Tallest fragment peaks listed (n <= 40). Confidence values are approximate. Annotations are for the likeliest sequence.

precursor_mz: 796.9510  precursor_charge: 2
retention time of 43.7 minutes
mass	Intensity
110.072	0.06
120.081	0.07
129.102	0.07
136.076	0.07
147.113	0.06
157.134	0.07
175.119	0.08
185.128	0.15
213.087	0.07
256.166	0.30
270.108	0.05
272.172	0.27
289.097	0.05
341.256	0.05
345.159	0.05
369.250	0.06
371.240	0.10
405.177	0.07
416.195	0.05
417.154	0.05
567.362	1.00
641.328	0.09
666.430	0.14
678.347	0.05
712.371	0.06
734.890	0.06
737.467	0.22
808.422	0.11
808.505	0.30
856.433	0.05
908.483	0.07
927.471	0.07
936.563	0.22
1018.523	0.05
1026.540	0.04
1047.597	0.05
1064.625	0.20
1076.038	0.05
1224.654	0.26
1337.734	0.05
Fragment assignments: 175.12 y1 +R, 272.17 y2 +P, 371.24 y3 +V, 567.36 y5 +PV, 666.43 y6 +V, 737.47 y7 +A, 808.51 y8 +A, 936.56 y9 +Q, 1064.63 y10 +Q, 1224.65 y11 +C[+57.0215], 1337.73 y12 +L, 185.13 b2 +AL, 256.17 b3 +A, 369.25 b4 +L, 856.43 b8, 927.47 b9 +A, 1026.54 b10 +V, 1047.60 y10-NH3, 157.13 a2, 341.26 a4, 289.10 internal C[+57.0215]Q, 345.16 internal ALC[+57.0215], 417.15 internal C[+57.0215]QQ
Likeliest peptide: ALALC[+57.0215]QQAAVPVVPR
Confidence: 0.99
Molecular formula: C70H121N21O19S; Error: +0.4 ppm; Bonds covered: 12 of 14; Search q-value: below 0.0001; From protein: FAD-binding oxidoreductase (glcD3, Q0KBU8); Species: Cupriavidus necator; Order not fixed by the main ion series: A1-L2, P11-V12

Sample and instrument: Species of origin: Cupriavidus necator H16. Sample conditions: strain: H16 (DSM 428); genome: GCA_000009285.2; material: whole cells; setting: chemostat steady state; medium: minimal medium, ammonium limitation (fructose carbon source); dilution rate: 0.25 per hour. Protein cleavage by trypsin. The instrument was Q Exactive HF, and the fragmentation method was HCD.